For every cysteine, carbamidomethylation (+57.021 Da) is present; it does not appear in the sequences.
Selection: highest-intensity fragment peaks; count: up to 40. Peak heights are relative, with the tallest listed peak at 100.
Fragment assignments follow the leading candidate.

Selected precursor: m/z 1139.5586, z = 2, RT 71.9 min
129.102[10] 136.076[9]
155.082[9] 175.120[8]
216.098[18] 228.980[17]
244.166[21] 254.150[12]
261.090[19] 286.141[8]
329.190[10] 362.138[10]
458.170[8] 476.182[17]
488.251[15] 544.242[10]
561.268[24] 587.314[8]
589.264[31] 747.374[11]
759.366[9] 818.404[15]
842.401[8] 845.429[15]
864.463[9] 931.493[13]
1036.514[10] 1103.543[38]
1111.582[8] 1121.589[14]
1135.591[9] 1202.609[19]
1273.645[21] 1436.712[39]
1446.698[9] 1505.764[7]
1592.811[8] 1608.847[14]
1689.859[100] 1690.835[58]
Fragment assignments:
  244.17 y2
  561.27 y5
  747.37 y7
  818.40 y8
  931.49 y9
  1103.54 y11
  1202.61 y12
  1273.65 y13
  1436.71 y14
  1592.81 y16
  1689.86 y17
  845.43 y17^2
  261.09 b2
  362.14 b3
  476.18 b4
  589.26 b5
  842.40 b8
  129.10 y1-H2O
  544.24 y5-NH3
  458.17 b4-H2O
  155.08 PG internal
  216.10 TN internal
  254.15 PGV internal
  286.14 GDI internal
  488.25 PGVYA internal
  587.31 PGVYAV internal
  136.08 imm(Y)
Hits:
1. METNLPGVYAVGDIASVEGMPK: 99%
Elemental formula: C99H160N24O33S2
Theoretical neutral mass: 2277.1021 Da
Share of listed intensity explained: 74%
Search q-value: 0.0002
Neutral mass: 2277.103 Da
Order not shown by the fragments: M1-E2, G7-V8, G12-D13, S16-V17, E18-M20, P21-K22

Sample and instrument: The sample: organism: Metallosphaera javensis and Candidatus Micrarchaeota ARM-1; material: whole cells; treatment: co-culture with symbiont ARM-1. Proteolytic enzyme: trypsin. These are HCD spectra acquired on Orbitrap Exploris 480.